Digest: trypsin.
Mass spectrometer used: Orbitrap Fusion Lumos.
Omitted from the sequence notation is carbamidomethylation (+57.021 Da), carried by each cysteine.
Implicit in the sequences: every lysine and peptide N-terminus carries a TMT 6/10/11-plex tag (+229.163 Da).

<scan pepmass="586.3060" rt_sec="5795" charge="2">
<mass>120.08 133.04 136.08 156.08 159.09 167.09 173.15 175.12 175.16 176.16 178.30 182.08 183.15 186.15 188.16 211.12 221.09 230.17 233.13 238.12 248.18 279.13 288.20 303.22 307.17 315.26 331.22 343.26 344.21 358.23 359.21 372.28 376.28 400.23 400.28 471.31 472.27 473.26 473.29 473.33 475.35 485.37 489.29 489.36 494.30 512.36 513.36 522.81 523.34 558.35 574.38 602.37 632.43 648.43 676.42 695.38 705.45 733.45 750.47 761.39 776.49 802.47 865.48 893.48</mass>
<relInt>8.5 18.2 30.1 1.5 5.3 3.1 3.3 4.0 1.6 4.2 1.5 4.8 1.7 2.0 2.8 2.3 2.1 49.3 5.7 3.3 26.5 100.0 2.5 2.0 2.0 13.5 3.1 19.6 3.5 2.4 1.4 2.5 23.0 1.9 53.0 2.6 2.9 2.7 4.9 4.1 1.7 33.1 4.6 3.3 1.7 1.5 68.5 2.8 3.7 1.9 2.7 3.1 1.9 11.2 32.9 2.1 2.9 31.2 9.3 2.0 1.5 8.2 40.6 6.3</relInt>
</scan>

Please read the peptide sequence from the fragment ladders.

The 2+ precursor ion, m/z 586.3060, has neutral mass 1170.597 Da.

Reading from the N-terminal end, the b series starts at a proton (1.007):
b1 343.26: +342.25 = L/I with the terminal +229.16
b2 400.28: +57.02 = G
b3 513.36: +113.08 = L/I
b4 676.42: +163.06 = Y
b5 733.45: +57.03 = G
b6 893.48: +160.03 = C(+57.02)
Gap between the last b ion and the whole peptide (MH+, less water): 260.11 = a gap, perhaps L/I + M(+15.99), or P + Y

What the steps support is LGLYGC[260.11]; they leave the rest open. Each L may be isoleucine.

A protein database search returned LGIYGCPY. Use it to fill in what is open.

The gap of 260.11 is PY, calculated 260.116.
Total: 1170.595 Da calculated, 1170.597 Da from the precursor.

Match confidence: 99%
Peak assignments: 279.13 [y2] | 513.36 [b3] | 400.28 [b2] | 230.17 [whole tag] | 865.48 [a6] | 485.37 [a3] | 676.42 [b4] | 733.45 [b5] | 136.08 [immonium Y] | 343.26 [b1] | 133.04 [immonium C(cam)] | 315.26 [a1] | 648.43 [a4] | 893.48 [b6] | 182.08 [y1] | 705.45 [a5] | 372.28 [a2] | 221.09 [int(YG)]